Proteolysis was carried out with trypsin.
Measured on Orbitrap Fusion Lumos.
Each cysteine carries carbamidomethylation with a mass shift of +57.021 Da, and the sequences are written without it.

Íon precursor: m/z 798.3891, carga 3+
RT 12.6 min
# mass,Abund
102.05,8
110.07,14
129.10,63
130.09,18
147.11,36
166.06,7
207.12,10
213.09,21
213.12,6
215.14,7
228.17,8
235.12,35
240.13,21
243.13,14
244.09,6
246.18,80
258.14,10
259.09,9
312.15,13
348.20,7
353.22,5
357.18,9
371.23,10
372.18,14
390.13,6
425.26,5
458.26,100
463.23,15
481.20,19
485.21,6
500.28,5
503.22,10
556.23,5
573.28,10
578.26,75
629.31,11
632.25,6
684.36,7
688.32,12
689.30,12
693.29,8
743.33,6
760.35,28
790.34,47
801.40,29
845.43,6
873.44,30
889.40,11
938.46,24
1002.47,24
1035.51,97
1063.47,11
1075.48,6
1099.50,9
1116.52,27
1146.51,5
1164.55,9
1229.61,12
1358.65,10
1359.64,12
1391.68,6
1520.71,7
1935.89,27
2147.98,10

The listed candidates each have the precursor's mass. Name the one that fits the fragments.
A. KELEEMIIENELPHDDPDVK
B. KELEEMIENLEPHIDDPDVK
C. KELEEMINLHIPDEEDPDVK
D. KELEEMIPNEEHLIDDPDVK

The peptide is KELEEMIENLEPHIDDPDVK (B). A count of matched b and y ions gives 18 for A, 21 for B, 13 for C and 15 for D.

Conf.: 0.99
Matched peaks: 102.05 = imm(E); 110.07 = imm(H); 129.10 = y1-H2O; 130.09 = y1-NH3; 147.11 = y1; 207.12 = int(PH-CO); 213.09 = int(DP); 215.14 = int(EL-CO); 228.17 = y2-H2O; 235.12 = int(PH); 240.13 = b2-H2O; 243.13 = int(EL); 244.09 = int(EN); 246.18 = y2; 258.14 = b2; 259.09 = int(EE); 312.15 = int(PDV); 348.20 = int(PHI); 353.22 = b3-H2O; 357.18 = int(IEN); 371.23 = b3; 372.18 = int(ELE); 390.13 = int(EEM); 458.26 = y4; 463.23 = int(PHID); 481.20 = int(HIDD); 503.22 = int(LEEM); 573.28 = y5; 578.26 = int(PHIDD); 629.31 = b5; 688.32 = y6; 743.33 = b6-NH3; 760.35 = b6; 801.40 = y7; 873.44 = b7; 938.46 = y8; 1002.47 = b8; 1035.51 = y9; 1099.50 = b9-NH3; 1116.52 = b9; 1164.55 = y10; 1229.61 = b10; 1358.65 = b11; 1391.68 = y12; 1935.89 = b16; 2147.98 = b18